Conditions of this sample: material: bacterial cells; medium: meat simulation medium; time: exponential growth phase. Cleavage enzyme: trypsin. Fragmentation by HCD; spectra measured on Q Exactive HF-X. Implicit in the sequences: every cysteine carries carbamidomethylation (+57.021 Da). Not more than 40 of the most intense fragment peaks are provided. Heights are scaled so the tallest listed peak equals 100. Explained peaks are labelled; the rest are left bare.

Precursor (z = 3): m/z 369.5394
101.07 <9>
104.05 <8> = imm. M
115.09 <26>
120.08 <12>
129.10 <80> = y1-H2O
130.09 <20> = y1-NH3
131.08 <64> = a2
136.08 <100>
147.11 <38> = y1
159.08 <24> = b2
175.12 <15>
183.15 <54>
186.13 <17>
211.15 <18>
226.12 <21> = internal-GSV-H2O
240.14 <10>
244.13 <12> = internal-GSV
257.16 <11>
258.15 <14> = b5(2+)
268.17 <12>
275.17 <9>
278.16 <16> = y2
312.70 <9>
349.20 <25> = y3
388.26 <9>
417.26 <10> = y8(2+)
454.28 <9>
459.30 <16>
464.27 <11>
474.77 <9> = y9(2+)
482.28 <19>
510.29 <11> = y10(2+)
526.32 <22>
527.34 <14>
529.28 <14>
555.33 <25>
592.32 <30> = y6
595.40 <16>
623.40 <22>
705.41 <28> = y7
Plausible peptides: {"SADKLGSVAMK": "99%"}
Chemical formula: C46H83N13O16S | Calculated mass: 1105.5801 Da | Precursor error: +14.6 ppm | Explained intensity: 46% | Order not fixed by the main ion series: G6-V8